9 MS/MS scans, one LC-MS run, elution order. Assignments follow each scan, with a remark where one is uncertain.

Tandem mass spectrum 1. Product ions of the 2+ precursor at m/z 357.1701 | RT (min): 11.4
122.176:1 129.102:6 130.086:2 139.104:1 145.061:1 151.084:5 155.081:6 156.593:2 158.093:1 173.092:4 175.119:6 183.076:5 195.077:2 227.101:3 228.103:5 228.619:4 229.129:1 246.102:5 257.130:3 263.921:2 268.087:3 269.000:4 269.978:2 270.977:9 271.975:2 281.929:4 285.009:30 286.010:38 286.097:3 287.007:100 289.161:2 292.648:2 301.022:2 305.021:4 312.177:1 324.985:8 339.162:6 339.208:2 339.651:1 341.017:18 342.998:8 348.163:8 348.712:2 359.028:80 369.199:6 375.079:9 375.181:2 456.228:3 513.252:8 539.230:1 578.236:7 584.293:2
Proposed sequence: EAGSGHR
How sure: 0.90
Peak labels:
y1-NH3: 158.093
a2: 173.092
y1: 175.119
b2-H2O: 183.076
y4++: 228.619
y5++: 257.130
y6++: 292.648
y2: 312.177
precursor-H2O++: 348.163
y3: 369.199
y4: 456.228
y5: 513.252
y6: 584.293

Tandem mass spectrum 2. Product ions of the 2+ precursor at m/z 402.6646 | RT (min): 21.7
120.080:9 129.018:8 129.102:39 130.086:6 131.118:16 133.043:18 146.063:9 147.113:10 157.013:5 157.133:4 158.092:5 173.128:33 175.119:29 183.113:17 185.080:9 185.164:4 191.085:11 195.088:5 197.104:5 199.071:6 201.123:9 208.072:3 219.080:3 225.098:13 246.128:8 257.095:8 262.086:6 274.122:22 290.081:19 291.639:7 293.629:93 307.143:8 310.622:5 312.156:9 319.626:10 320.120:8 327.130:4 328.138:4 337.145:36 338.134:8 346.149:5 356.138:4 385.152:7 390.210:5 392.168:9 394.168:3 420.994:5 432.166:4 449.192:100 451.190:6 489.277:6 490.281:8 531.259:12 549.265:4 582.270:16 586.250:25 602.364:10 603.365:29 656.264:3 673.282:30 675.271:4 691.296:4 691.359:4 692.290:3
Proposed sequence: MSHGGC(+57.02)R
How sure: 0.98
Peak labels:
immonium C(cam): 133.043
y1-NH3: 158.092
y1: 175.119
a2: 191.085
HG internal: 195.088
b2: 219.080
y4++: 225.098
y5++: 293.629
y6++: 337.145
b3: 356.138
y3: 392.168
y4-NH3: 432.166
y4: 449.192
y5: 586.250
y6: 673.282

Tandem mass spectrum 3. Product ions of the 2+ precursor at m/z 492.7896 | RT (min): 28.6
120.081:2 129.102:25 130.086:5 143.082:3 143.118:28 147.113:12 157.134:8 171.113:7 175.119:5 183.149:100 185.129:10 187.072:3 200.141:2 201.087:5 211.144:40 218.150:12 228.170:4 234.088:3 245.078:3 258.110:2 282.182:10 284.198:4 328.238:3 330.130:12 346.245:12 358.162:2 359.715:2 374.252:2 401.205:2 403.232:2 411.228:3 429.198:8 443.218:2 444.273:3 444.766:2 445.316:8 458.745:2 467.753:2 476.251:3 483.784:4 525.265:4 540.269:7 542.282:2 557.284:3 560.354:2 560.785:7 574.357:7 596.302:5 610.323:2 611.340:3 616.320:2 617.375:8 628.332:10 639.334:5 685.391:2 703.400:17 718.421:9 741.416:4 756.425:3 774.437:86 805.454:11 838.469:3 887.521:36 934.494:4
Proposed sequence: PLAEEVKAK
How sure: 0.99
Peak labels:
y1-H2O: 129.102
y1-NH3: 130.086
y1: 147.113
LA-CO internal: 157.134
a2: 183.149
LA internal: 185.129
y2-H2O: 200.141
AE internal: 201.087
b2: 211.144
y2: 218.150
VK internal: 228.170
b3: 282.182
y3-H2O: 328.238
AEE internal: 330.130
y3: 346.245
EEV internal: 358.162
b4: 411.228
AEEV internal: 429.198
LAEE internal: 443.218
y4: 445.316
precursor-H2O++: 483.784
b5: 540.269
y5: 574.357
a6: 611.340
b6: 639.334
y6-H2O: 685.391
y6: 703.400
y7-H2O: 756.425
y7: 774.437
b8: 838.469
y8: 887.521

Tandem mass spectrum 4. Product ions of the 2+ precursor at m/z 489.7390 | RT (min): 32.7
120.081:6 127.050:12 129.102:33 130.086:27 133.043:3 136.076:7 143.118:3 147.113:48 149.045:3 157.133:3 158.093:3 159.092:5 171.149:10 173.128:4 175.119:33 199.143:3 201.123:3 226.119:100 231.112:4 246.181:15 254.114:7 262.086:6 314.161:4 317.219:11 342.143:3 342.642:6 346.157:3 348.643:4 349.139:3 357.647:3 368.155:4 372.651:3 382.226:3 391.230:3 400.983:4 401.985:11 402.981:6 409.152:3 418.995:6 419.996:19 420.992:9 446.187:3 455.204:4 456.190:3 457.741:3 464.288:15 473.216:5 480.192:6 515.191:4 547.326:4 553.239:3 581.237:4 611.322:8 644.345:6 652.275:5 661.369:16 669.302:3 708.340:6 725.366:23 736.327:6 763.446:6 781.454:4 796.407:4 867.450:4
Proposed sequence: N(-17.03)GVNM(+15.99)FAVK
How sure: 0.70
Peak labels:
immonium F: 120.081
a2: 127.050
y1-H2O: 129.102
y1-NH3: 130.086
y1: 147.113
a3: 226.119
y2: 246.181
b3: 254.114
NM(+15.99) internal: 262.086
y3: 317.219
b4: 368.155
NM(+15.99)F internal: 409.152
precursor-CH4SO++: 457.741
y4: 464.288
NM(+15.99)FA internal: 480.192
b5: 515.191
y5-CH4SO: 547.326
y5: 611.322
y6-CH4SO: 661.369
b7-CH4SO: 669.302
y6-NH3: 708.340
y6: 725.366

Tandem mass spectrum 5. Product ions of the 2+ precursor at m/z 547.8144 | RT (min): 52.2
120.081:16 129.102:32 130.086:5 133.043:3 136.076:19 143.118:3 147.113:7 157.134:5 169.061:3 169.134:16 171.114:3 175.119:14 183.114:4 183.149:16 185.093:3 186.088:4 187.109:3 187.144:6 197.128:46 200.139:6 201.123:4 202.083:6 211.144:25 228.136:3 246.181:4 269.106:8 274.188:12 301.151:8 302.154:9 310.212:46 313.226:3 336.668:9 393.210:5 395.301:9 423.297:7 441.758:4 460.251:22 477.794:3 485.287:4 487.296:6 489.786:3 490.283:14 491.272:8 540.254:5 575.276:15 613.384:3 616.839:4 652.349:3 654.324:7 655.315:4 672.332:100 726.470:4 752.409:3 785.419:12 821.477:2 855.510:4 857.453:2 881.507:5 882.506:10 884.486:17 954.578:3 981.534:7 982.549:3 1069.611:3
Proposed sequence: IPVIPN(+0.98)GEVR
How sure: 0.99
Peak labels:
PV-CO internal: 169.134
y1: 175.119
a2: 183.149
PV internal: 197.128
b2: 211.144
y2: 274.188
b3: 310.212
y6++: 336.668
y7++: 393.210
a4: 395.301
b4: 423.297
y4: 460.251
y9++: 491.272
y5: 575.276
y6-H2O: 654.324
y6: 672.332
y7: 785.419
y8: 884.486
y9: 981.534

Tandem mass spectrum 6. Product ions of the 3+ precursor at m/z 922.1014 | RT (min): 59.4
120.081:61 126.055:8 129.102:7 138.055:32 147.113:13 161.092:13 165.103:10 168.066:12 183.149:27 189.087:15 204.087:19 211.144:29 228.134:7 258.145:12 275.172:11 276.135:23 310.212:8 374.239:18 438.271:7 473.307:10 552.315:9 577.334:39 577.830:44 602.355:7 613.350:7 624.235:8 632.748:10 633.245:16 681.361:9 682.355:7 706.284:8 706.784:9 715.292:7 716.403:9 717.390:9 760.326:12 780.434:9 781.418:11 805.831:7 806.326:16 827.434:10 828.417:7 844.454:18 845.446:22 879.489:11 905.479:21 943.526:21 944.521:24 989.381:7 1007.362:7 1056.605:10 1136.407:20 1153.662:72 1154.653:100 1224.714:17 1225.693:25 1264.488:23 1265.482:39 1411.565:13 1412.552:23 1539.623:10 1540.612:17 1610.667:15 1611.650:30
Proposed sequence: TSSEAFHSC(+57.02)EQ(+0.98)FQAPLVQNEVVQK
How sure: 0.50
Alternatives: TSSEAFHSC(+57.02)EQFQ(+0.98)APLVQNEVVQK, 0.30
Positional isomers that this scan does not fully resolve.
Peak labels (best match):
immonium F: 120.081
y1-H2O: 129.102
y1: 147.113
a2: 161.092
PL-CO internal: 183.149
b2: 189.087
PL internal: 211.144
VQ internal: 228.134
y2-NH3: 258.145
y2: 275.172
FQ internal: 276.135
PLV internal: 310.212
y3: 374.239
PLVQ internal: 438.271
y4: 473.307
PLVQN internal: 552.315
y10++: 577.334
y5: 602.355
b11-H2O++: 624.235
b11++: 633.245
PLVQNE internal: 681.361
b12++: 706.784
y6: 716.403
b7: 760.326
b14++: 806.326
y7-NH3: 827.434
y7: 844.454
y8: 943.526
b9-H2O: 989.381
y9: 1056.605
y10: 1153.662
y11: 1224.714
b11: 1265.482
b12: 1412.552
b13: 1540.612
b14: 1611.650

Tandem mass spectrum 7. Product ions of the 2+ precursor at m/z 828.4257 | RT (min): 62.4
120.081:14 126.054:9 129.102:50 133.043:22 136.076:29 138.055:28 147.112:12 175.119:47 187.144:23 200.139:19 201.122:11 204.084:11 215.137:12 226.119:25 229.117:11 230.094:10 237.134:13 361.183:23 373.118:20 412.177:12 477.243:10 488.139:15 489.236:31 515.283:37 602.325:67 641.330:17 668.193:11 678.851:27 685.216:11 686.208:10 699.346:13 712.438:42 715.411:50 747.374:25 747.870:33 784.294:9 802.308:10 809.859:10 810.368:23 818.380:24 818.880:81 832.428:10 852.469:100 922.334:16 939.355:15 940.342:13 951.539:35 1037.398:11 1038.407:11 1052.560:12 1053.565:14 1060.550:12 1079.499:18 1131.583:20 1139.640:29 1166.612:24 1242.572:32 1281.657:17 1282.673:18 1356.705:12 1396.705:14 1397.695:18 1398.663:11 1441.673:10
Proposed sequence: EVAPQADINLQAMAGK
How sure: 0.75
Peak labels:
y1-H2O: 129.102
y1: 147.112
a2: 201.122
b2: 229.117
y5: 477.243
y13++: 678.851
y8: 832.428
y10: 1060.550
y11: 1131.583
y13: 1356.705

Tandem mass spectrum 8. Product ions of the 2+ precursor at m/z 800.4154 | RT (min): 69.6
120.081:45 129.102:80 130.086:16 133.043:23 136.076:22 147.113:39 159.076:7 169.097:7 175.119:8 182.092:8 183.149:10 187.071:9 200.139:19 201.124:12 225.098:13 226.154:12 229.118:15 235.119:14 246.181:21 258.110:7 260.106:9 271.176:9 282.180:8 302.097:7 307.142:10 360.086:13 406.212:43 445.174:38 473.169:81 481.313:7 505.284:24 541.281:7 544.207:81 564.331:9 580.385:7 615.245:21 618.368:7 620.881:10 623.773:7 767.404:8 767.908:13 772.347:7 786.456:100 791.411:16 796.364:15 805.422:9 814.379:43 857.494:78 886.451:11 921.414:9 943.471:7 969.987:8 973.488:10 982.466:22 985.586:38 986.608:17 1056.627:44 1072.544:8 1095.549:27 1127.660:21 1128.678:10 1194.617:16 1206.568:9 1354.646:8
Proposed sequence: C(+39.99)TDLAAKAPAIVC(+57.02)VK
How sure: 0.70
Peak labels:
y1-H2O: 129.102
y1-NH3: 130.086
immonium C(cam): 133.043
y1: 147.113
AP internal: 169.097
AK internal: 200.139
DL-CO internal: 201.124
DL internal: 229.118
y2: 246.181
VC(+57.02) internal: 260.106
AAK internal: 271.176
PAI internal: 282.180
b3: 360.086
y3: 406.212
a4: 445.174
b4: 473.169
y4: 505.284
PAIVC(+57.02) internal: 541.281
b5: 544.207
y11++: 564.331
b6: 615.245
y5: 618.368
y12++: 620.881
y7: 786.456
precursor-H2O++: 791.411
b8-H2O: 796.364
b8: 814.379
y8: 857.494
b10: 982.466
y9: 985.586
y10: 1056.627
b11: 1095.549
y11: 1127.660
b12: 1194.617
b13: 1354.646

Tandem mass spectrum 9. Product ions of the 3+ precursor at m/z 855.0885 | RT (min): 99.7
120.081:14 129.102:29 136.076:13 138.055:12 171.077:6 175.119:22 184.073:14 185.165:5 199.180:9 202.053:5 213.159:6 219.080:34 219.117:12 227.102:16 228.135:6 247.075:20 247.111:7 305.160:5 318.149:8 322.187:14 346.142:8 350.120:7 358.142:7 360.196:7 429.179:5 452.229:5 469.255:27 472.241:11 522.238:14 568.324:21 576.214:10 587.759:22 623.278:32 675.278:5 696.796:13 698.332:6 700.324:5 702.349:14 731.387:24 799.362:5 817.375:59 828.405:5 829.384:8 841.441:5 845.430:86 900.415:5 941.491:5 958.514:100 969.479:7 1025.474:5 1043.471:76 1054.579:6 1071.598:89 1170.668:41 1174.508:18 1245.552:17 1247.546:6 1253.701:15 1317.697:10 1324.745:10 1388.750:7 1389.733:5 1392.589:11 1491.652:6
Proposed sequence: DMVKDLDPEMAMVLINYVYFR at M+1
How sure: 0.90
Peak labels:
immonium F: 120.081
immonium Y: 136.076
y1: 175.119
a2: 219.080
b2: 247.075
y2-NH3: 305.160
a3: 318.149
y2: 322.187
b3: 346.142
PEM internal: 358.142
PEMA internal: 429.179
KDLD internal: 472.241
b9++: 522.238
b10++: 587.759
b11++: 623.278
b6: 702.349
b7-H2O: 799.362
b7: 817.375
b9: 1043.471
b10: 1174.508
b11: 1245.552
y10: 1317.697
y11: 1388.750

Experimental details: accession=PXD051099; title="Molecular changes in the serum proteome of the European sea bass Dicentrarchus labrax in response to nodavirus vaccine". Sample: Dicentrarchus labrax. Sample details: material: blood serum. For digestion, trypsin was used. Acquired on Orbitrap Exploris 480.